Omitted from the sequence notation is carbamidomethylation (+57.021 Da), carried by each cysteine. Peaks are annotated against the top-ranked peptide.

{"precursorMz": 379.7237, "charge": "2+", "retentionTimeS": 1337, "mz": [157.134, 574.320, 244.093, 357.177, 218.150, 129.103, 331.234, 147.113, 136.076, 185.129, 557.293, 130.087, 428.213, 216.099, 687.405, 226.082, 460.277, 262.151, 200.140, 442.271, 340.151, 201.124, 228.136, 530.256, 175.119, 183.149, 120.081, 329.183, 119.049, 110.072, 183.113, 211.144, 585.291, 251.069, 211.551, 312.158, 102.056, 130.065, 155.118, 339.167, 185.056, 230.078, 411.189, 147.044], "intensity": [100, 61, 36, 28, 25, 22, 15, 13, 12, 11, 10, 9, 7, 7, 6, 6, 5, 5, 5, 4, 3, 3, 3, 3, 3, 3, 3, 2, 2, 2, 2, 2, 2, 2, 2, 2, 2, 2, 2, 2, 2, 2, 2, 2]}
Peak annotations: y1 +K (147.113), y2 +A (218.150), y3 +I (331.234), y4 +E (460.277), y5 +N (574.320), y6 +I (687.405), b2 +AI (185.129), b4 +NE (428.213), y1-H2O (129.103), y1-NH3 (130.087), y2-H2O (200.140), y2-NH3 (201.124), y4-H2O (442.271), y5-NH3 (557.293), b4-NH3 (411.189), a2 (157.134), int. NE-CO (216.099), int. NE-H2O (226.082), int. IN (228.136), int. NE (244.093), int. INE-H2O (339.167), int. INE (357.177), immonium E (102.056)
Rank 1: AINEIAK
Confidence: 80%
Runners-up: ALNELAK 15%
Leucine and isoleucine cannot be told apart here.

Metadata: Organism of origin: Clostridioides difficile 630. Sample details: strain: 630; material: spores; extract: total spore proteins, urea 8 M. Peptides were generated by digestion with trypsin. Precursors were fragmented using HCD; instrument: Q Exactive HF.